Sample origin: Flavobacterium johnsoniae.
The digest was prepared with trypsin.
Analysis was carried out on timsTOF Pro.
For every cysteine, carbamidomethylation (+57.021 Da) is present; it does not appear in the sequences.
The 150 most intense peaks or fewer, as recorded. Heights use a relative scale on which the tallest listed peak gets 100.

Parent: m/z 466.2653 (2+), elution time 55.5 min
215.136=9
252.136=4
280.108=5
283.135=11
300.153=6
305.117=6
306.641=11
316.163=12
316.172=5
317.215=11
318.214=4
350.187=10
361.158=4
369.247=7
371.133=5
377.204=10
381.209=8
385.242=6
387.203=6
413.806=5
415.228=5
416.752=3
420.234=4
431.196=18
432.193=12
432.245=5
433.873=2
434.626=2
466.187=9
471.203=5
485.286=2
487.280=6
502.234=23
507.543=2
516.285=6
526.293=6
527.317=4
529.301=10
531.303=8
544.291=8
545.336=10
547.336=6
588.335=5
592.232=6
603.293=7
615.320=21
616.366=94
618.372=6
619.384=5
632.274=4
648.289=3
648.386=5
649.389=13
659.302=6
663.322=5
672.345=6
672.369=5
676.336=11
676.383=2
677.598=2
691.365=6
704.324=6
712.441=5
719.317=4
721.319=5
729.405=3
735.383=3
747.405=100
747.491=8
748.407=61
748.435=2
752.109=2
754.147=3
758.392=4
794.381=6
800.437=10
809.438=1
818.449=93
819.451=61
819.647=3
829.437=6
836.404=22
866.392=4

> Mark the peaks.
317.215 -> y3+, 432.245 -> y4+, 545.336 -> y5+, 616.366 -> y6+, 747.405 -> y7+, 818.449 -> y8+, 316.172 -> b3+, 387.203 -> b4+, 615.320 -> b6+, 527.317 -> y5-H2O+, 729.405 -> y7-H2O+, 800.437 -> y8-H2O+, 300.153 -> int. AID, 431.196 -> int. MAID, 748.407 -> y7+ M+1, 819.451 -> y8+ M+1

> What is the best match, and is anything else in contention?
1. IAMAIDIGK (confident, 99%)

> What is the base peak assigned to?
Identity of m/z 747.405: y7+ - the last 7 residues (MAIDIGK), charge 1+.

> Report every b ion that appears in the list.
b3, b4 and b6.

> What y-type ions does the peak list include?
y3, y4, y5, y6, y7 and y8.

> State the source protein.
P-type Zn(2+) transporter (Fjoh_3344, A5FEL0), residues 598 to 606.